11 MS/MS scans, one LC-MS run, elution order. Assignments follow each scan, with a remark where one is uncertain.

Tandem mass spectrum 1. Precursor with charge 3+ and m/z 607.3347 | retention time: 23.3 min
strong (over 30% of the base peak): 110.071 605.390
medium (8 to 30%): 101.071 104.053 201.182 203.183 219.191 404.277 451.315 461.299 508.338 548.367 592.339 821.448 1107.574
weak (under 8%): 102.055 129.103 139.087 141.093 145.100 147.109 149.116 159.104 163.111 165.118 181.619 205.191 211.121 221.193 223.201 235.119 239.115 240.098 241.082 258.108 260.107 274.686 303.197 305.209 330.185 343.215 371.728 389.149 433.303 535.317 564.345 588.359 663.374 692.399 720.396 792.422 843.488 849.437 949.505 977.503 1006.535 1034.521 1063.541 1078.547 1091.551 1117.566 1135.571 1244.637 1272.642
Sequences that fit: {"[+304.2054]-VM[+57.0215]QEQGTHPK[+304.2054]": 0.35, "[+304.2054]-VMQE[+57.0215]QGTHPK[+304.2054]": 0.35, "other": 0.30}
The site of the modification is ambiguous.
Peak assignments (best match):
m/z 110.071: imm. H
m/z 548.367: y2
m/z 1107.574: a7
m/z 451.315: y1
m/z 404.277: b1
m/z 101.071: imm. Q
m/z 592.339: b2
m/z 821.448: a4
m/z 104.053: imm. M
m/z 849.437: b4
m/z 564.345: a2
m/z 305.209: whole tag
m/z 977.503: b5
m/z 1135.571: b7
m/z 433.303: y1-H2O
m/z 1117.566: b7-H2O
m/z 720.396: b3
m/z 692.399: a3
m/z 274.686: y2^2
m/z 1034.521: b6
m/z 949.505: a5
m/z 102.055: imm. E
m/z 240.098: QE-H2O internal
m/z 343.215: y3^2
m/z 1272.642: b8
m/z 258.108: QE internal
m/z 843.488: y5
m/z 235.119: HP internal

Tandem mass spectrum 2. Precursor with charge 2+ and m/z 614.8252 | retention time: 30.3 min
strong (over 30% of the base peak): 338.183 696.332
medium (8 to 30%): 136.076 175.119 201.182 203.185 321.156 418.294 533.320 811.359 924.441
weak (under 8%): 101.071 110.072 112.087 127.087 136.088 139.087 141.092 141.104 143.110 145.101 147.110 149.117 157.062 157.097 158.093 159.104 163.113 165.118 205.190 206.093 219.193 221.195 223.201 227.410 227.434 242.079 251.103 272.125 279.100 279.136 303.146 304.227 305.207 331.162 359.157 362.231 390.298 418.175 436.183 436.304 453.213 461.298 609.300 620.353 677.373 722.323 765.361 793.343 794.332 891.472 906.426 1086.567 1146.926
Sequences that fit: {"[+304.2054]-LN[+0.9840]SGVDYR": 0.99}
Formula: C46[13C]7H85N14[15N]O18
Mass error: -3.6 ppm
Intensity explained: 69%
Bonds covered: 7 of 7
Peak assignments:
m/z 338.183: y2
m/z 696.332: y6
m/z 175.119: y1
m/z 418.294: b1
m/z 533.320: b2
m/z 811.359: y7
m/z 321.156: y2-NH3
m/z 136.076: imm. Y
m/z 158.093: y1-NH3
m/z 251.103: DY-CO internal
m/z 891.472: b6
m/z 794.332: y7-NH3
m/z 436.183: y3-NH3
m/z 359.157: N[+0.9840]SGV internal
m/z 112.087: imm. R-NH3
m/z 157.097: GV internal
m/z 609.300: y5
m/z 390.298: a1
m/z 677.373: b4
m/z 453.213: y3
m/z 279.100: DY internal
m/z 272.125: GVD internal
m/z 793.343: y7-H2O
m/z 620.353: b3

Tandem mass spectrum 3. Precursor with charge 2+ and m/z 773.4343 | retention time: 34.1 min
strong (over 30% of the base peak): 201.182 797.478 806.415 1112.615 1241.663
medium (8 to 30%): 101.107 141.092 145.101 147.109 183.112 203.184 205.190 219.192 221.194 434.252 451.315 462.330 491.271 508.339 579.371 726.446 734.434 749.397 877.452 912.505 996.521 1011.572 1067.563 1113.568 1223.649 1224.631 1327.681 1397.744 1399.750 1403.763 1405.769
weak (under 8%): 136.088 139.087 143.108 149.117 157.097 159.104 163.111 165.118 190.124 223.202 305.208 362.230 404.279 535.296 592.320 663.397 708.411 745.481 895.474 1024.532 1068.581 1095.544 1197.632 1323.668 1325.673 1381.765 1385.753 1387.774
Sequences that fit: unknown

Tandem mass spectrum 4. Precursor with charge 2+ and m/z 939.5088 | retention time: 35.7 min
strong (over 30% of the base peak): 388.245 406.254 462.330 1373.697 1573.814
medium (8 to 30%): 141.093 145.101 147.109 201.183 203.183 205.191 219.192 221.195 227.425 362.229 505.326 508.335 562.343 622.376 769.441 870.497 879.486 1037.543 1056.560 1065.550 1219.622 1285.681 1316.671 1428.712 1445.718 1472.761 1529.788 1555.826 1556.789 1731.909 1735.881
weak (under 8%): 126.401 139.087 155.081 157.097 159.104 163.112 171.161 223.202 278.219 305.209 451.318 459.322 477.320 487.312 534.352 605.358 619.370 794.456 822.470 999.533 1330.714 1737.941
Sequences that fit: no peptide assigned

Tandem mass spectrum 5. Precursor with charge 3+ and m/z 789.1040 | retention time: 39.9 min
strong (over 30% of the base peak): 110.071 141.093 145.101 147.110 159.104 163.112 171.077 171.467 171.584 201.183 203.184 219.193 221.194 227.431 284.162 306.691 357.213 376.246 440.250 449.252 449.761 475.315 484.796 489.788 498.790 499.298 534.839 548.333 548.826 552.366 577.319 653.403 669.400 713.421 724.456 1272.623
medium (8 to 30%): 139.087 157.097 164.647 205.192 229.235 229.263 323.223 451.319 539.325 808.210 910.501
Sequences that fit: {"[+304.2054]-AVHTPSVVVEMGEATTK[+304.2054] isolated at M+1": 0.99}
Formula: C89[13C]14H174N26[15N]2O32S
Intensity explained: 44%
Bonds covered: 12 of 16
Species: Capra hircus
Peak assignments:
m/z 440.250: b6-H2O^2
m/z 110.071: imm. H
m/z 713.421: b4
m/z 548.333: b8^2
m/z 475.315: b2
m/z 489.788: b7-H2O^2
m/z 376.246: b1
m/z 449.252: b6^2
m/z 498.790: b7^2
m/z 357.213: b4^2
m/z 552.366: y2
m/z 306.691: b3^2
m/z 724.456: y4
m/z 653.403: y3
m/z 539.325: b8-H2O^2
m/z 910.501: y6
m/z 451.319: y1

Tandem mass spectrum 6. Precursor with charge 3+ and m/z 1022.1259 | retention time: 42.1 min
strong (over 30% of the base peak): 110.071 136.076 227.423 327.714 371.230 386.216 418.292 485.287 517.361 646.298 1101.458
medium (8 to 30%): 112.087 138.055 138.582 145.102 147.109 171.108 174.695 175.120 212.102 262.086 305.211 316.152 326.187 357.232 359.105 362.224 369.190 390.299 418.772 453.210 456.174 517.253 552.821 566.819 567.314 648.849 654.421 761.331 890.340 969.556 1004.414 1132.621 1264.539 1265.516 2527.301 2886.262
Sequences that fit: {"[+304.2054]-IVHSLDYYNTC[+57.0215]EYPNEDEMPNR isolated at M+1": 0.85, "[+304.2054]-IVHSLDYYN[+0.9840]TC[+57.0215]EYPNEDEMPNR": 0.10}
A deamidated peptide is hard to tell from a heavier isotope of the unmodified one.
Formula: C125[13C]7H195N34[15N]O45S2
Intensity explained: 77%
Bonds covered: 14 of 21
Peak assignments (best match):
m/z 485.287: b6^2
m/z 1101.458: y9
m/z 418.292: b1
m/z 517.361: b2
m/z 136.076: imm. Y
m/z 110.071: imm. H
m/z 646.298: y5
m/z 327.714: b3^2
m/z 371.230: b4^2
m/z 386.216: y3
m/z 175.120: y1
m/z 566.819: b7^2
m/z 517.253: y4
m/z 969.556: b6
m/z 1264.539: y10
m/z 305.211: whole tag
m/z 369.190: y3-NH3
m/z 212.102: PN internal
m/z 761.331: y6
m/z 654.421: b3
m/z 1132.621: b7
m/z 390.299: a1
m/z 456.174: PNED internal
m/z 418.772: b5-H2O^2
m/z 1004.414: y8
m/z 362.224: b4-H2O^2
m/z 1265.516: y20-NH3^2
m/z 453.210: HSLD internal
m/z 112.087: imm. R-NH3
m/z 262.086: TC[+57.0215] internal

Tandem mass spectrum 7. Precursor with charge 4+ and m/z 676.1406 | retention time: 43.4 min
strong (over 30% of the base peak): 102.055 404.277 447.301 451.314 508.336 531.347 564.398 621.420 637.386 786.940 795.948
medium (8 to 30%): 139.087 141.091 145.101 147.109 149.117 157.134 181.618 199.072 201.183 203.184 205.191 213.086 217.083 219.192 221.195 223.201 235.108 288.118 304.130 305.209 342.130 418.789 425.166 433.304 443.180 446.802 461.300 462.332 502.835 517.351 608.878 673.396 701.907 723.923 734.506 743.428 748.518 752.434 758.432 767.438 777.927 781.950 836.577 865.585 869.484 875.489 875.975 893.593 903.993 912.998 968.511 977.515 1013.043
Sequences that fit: {"[+304.2054]-VK[+304.2054]PAPD[+57.0215]ETSFSEALLK[+304.2054]": 0.40, "[+304.2054]-VK[+304.2054]PAPDE[+57.0215]TSFSEALLK[+304.2054]": 0.20, "other": 0.40}
The site of the modification is ambiguous.
Peak assignments (best match):
m/z 451.314: y1
m/z 564.398: y2
m/z 404.277: b1
m/z 786.940: b9-H2O^2
m/z 637.386: b6^2
m/z 795.948: b9^2
m/z 102.055: imm. E
m/z 752.434: b8^2
m/z 903.993: b11-H2O^2
m/z 701.907: b7^2
m/z 418.789: b2^2
m/z 502.835: b4^2
m/z 305.209: whole tag
m/z 977.515: b12^2
m/z 836.577: b2
m/z 912.998: b11^2
m/z 433.304: y1-H2O
m/z 869.484: b10^2
m/z 743.428: b8-H2O^2
m/z 288.118: SEA internal
m/z 968.511: b12-H2O^2
m/z 1013.043: b13^2
m/z 748.518: y4

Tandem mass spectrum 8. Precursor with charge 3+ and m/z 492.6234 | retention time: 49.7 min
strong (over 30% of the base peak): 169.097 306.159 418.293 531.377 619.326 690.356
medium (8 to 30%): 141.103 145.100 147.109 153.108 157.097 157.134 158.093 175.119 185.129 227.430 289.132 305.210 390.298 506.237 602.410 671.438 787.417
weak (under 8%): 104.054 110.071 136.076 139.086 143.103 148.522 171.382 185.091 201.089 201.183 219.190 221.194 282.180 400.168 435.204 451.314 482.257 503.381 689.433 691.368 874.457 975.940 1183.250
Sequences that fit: {"[+304.2054]-LLASPALAEMR": 0.99}
Formula: C58[13C]7H114N17[15N]O18S
Mass error: -0.0 ppm
Intensity explained: 80%
Bonds covered: 10 of 10
Peak assignments:
m/z 418.293: b1
m/z 531.377: b2
m/z 306.159: y2
m/z 690.356: y6
m/z 619.326: y5
m/z 169.097: PA internal
m/z 787.417: y7
m/z 506.237: y4
m/z 175.119: y1
m/z 141.103: PA-CO internal
m/z 602.410: b3
m/z 305.210: whole tag
m/z 158.093: y1-NH3
m/z 671.438: b4-H2O
m/z 390.298: a1
m/z 289.132: y2-NH3
m/z 185.129: LA internal
m/z 157.097: SP-CO internal
m/z 157.134: LA-CO internal
m/z 435.204: y3
m/z 874.457: y8
m/z 503.381: a2
m/z 201.089: AE internal
m/z 104.054: imm. M
m/z 282.180: PAL internal
m/z 185.091: SP internal
m/z 482.257: PALAE internal

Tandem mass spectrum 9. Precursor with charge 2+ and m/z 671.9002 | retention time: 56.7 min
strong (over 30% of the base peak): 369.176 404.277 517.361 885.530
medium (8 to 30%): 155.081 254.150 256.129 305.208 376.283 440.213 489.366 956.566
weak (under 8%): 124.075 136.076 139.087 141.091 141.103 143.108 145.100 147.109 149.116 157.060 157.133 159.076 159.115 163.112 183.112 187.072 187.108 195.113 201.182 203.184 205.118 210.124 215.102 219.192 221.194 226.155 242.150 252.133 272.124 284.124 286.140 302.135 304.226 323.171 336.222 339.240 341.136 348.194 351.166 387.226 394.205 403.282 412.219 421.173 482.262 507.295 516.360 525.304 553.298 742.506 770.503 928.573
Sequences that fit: {"[+304.2054]-VLPGVDALS[-18.0106]SV": 0.70, "[+304.2054]-VLPGVDALSS[-18.0106]V": 0.20}
The site of the modification is ambiguous.
Species: Capra hircus
Peak assignments (best match):
m/z 517.361: b2
m/z 404.277: b1
m/z 369.176: PGVD internal
m/z 885.530: b6
m/z 256.129: y3-H2O
m/z 956.566: b7
m/z 305.208: whole tag
m/z 489.366: a2
m/z 376.283: a1
m/z 155.081: PG internal
m/z 440.213: PGVDA internal
m/z 254.150: PGV internal
m/z 770.503: b5
m/z 187.108: y2-H2O
m/z 742.506: a5
m/z 553.298: PGVDAL internal
m/z 928.573: a7
m/z 205.118: y2
m/z 187.072: DA internal
m/z 215.102: VD internal
m/z 159.076: DA-CO internal
m/z 157.060: S[-18.0106]S internal
m/z 387.226: y4
m/z 272.124: GVD internal
m/z 183.112: LS[-18.0106] internal
m/z 286.140: VDA internal

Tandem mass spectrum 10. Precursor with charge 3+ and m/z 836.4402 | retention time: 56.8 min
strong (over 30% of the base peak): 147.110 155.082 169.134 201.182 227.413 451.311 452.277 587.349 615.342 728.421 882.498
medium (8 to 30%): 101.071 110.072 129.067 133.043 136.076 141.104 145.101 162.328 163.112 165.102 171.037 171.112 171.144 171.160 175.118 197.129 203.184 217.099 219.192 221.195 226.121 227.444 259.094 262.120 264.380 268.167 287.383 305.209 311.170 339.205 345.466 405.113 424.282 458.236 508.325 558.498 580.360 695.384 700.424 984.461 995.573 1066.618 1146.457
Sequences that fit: {"[+304.2054]-FYLPGLAPVNFC[+57.0215]EDEK[+304.2054]": 0.99}
Formula: C102[13C]14H175N25[15N]2O32S
Mass error: -1.6 ppm
Intensity explained: 57%
Bonds covered: 10 of 15
Peak assignments:
m/z 728.421: b3
m/z 615.342: b2
m/z 452.277: b1
m/z 882.498: b5
m/z 169.134: PV-CO internal
m/z 155.082: PG internal
m/z 451.311: y1
m/z 587.349: a2
m/z 311.170: PVN internal
m/z 305.209: whole tag
m/z 197.129: PV internal
m/z 700.424: a3
m/z 1066.618: b7
m/z 580.360: y2
m/z 695.384: y3
m/z 995.573: b6
m/z 171.112: GL internal
m/z 136.076: imm. Y
m/z 133.043: imm. C(cam)
m/z 458.236: PVNF internal
m/z 984.461: y5
m/z 424.282: a1

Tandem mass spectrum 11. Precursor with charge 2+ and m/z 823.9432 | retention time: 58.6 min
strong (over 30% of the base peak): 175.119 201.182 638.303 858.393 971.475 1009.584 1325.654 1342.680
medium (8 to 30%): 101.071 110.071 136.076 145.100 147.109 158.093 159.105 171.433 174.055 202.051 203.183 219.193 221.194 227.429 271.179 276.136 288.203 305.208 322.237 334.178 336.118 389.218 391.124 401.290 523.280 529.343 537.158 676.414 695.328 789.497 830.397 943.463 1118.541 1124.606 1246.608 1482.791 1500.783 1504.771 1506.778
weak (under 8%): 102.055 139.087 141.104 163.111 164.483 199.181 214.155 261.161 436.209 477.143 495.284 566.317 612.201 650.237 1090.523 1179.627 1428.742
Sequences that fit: {"[+304.2054]-W[+31.9898]DGYLFQLLR": 0.90}
Formula: C71[13C]7H115N18[15N]O20
Mass error: -3.2 ppm
Intensity explained: 57%
Bonds covered: 9 of 9
Peak assignments:
m/z 1009.584: y8
m/z 175.119: y1
m/z 858.393: b4
m/z 971.475: b5
m/z 638.303: b2
m/z 695.328: b3
m/z 676.414: y5
m/z 101.071: imm. Q
m/z 830.397: a4
m/z 136.076: imm. Y
m/z 523.280: b1
m/z 1124.606: y9
m/z 789.497: y6
m/z 276.136: FQ internal
m/z 334.178: GYL internal
m/z 158.093: y1-NH3
m/z 529.343: y4
m/z 1118.541: b6
m/z 271.179: y2-NH3
m/z 1246.608: b7
m/z 389.218: LFQ internal
m/z 288.203: y2
m/z 401.290: y3
m/z 336.118: DGY internal
m/z 261.161: LF internal
m/z 495.284: a1

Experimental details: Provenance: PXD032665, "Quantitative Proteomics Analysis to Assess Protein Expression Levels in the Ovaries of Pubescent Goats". Sample organism: Capra hircus. The sample: strain: Anhui white goat; material: ovary; itraq mix: prepubertal and pubertal ovaries. Protease: trypsin. Which instrument? Q Exactive HF.